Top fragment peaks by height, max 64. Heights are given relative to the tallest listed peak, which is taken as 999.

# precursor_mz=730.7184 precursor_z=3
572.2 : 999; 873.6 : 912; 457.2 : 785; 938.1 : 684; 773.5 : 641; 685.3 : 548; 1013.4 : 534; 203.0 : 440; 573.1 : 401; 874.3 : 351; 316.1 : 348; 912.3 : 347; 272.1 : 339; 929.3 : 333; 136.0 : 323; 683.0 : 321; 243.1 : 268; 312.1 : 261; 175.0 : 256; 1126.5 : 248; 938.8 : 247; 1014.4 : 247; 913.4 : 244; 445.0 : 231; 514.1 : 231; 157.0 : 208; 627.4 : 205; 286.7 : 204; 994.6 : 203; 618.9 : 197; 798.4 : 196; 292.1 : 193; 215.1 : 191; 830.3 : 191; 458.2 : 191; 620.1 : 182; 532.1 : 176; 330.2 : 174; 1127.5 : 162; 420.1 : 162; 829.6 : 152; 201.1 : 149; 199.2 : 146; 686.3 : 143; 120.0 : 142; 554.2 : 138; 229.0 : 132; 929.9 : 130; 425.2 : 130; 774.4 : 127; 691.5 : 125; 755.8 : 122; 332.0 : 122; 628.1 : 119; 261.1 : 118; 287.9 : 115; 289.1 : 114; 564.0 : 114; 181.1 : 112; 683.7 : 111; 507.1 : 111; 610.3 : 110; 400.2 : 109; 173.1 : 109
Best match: SDIESLYQQLTNLIN(deam)GKPR - confident
Mods: deamidation on N15
Intensity explained: 67%
Bonds covered: 15 of 18
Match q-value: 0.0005
Precursor neutral mass: 2189.133 Da
Peak annotations: 175.0: y1, 272.1: y2, 400.2: y3, 457.2: y4, 229.0: y4(2+), 572.2: y5, 286.7: y5(2+), 685.3: y6, 798.4: y7, 912.3: y8, 1013.4: y9, 507.1: y9(2+), 1126.5: y10, 564.0: y10(2+), 773.5: y13(2+), 830.3: y14(2+), 873.6: y15(2+), 938.1: y16(2+), 994.6: y17(2+), 203.0: b2, 316.1: b3, 445.0: b4, 532.1: b5, 157.0: y1-18, 514.1: b5-18, 136.0: imm Y, 458.2: y4 M+1, 573.1: y5 M+1, 686.3: y6 M+1, 913.4: y8 M+1, 1014.4: y9 M+1, 1127.5: y10 M+1

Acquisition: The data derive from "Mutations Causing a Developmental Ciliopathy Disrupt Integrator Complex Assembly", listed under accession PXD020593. The study's record names Drosophila melanogaster and Homo sapiens. The sample: strain: S2. Cleaved with trypsin. The data come from Orbitrap Fusion. MS2 resolution: low (0.5 m/z tolerance).